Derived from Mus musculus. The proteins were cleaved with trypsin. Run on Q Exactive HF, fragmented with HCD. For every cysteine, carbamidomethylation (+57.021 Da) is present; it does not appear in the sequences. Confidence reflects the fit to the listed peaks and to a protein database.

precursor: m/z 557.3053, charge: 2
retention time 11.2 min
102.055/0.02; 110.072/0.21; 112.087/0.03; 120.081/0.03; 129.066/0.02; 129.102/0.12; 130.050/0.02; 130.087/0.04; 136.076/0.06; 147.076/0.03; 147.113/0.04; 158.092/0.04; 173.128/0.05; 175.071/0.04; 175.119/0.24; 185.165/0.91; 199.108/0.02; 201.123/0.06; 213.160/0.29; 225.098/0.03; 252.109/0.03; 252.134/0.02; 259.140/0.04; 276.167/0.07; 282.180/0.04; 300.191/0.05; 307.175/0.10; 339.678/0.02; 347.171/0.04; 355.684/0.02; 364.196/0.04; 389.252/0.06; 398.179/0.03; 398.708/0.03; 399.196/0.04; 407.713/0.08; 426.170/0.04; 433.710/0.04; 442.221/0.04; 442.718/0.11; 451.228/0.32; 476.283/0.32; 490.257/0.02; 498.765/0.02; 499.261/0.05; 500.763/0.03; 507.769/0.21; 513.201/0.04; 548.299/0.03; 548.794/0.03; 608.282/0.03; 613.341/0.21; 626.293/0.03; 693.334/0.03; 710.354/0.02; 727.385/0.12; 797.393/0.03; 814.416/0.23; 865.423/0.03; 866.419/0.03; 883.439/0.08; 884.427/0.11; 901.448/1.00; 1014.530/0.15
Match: VLSSNHSLTR - confident, 99%
Formula: C46H80N16O16 | Calculated monoisotopic mass: 1112.5938 Da | Error: +2.0 ppm | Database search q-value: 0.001 | From protein: NACHT, LRR and PYD domains-containing protein 3 (Nlrp3, Q8R4B8) | Residues: 847-856 | Organism: Mus musculus | Residues whose order the peaks leave open: none
Fragment matches:
mz,ion
175.119,y1
276.167,y2
389.252,y3
476.283,y4
613.341,y5
307.175,y5^2
727.385,y6
364.196,y6^2
814.416,y7
407.713,y7^2
901.448,y8
451.228,y8^2
1014.530,y9
507.769,y9^2
213.160,b2
300.191,b3
158.092,y1-17
259.140,y2-17
710.354,y6-17
355.684,y6-17^2
797.393,y7-17
398.708,y7-18^2
399.196,y7-17^2
883.439,y8-18
884.427,y8-17
442.221,y8-18^2
442.718,y8-17^2
498.765,y9-18^2
499.261,y9-17^2
282.180,b3-18
185.165,a2
548.299,prec-18^2
548.794,prec-17^2
147.076,internal SS-28
173.128,internal LS-28
175.071,internal SS
201.123,internal LS
225.098,internal HS
252.109,internal NH
426.170,internal SSNH
110.072,imm H
112.087,imm R-17